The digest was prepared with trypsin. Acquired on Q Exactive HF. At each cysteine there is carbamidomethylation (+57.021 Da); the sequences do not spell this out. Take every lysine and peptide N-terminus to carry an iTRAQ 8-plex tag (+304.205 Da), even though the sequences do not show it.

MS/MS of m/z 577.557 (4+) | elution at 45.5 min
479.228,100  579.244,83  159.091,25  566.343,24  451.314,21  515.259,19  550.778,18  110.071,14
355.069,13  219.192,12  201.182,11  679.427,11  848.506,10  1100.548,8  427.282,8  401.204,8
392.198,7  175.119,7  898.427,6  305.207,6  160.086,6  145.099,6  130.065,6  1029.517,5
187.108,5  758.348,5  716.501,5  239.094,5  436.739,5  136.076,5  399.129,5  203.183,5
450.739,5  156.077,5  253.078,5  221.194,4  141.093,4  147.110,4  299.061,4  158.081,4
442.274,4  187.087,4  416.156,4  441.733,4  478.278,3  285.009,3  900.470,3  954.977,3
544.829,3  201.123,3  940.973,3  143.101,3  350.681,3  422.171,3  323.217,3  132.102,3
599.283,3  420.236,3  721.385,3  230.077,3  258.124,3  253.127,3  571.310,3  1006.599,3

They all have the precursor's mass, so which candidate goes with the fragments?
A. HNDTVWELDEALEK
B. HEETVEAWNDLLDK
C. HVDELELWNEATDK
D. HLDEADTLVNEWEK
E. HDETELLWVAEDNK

Chosen: B (HEETVEAWNDLLDK). Count the b and y ions that match: 2 for A, 14 for B, 3 for C, 2 for D and 4 for E.

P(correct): 0.99
Ion assignments: 110.071: immonium H, 159.091: immonium W, 350.681: b3++, 392.198: b4-H2O++, 401.204: b4++, 416.156: internal-WND, 441.733: b5-H2O++, 442.274: b1, 450.739: b5++, 451.314: y1, 515.259: b6++, 550.778: b7++, 566.343: y2, 571.310: b2, 679.427: y3, 758.348: b10++, 900.470: b5, 1029.517: b6, 1100.548: b7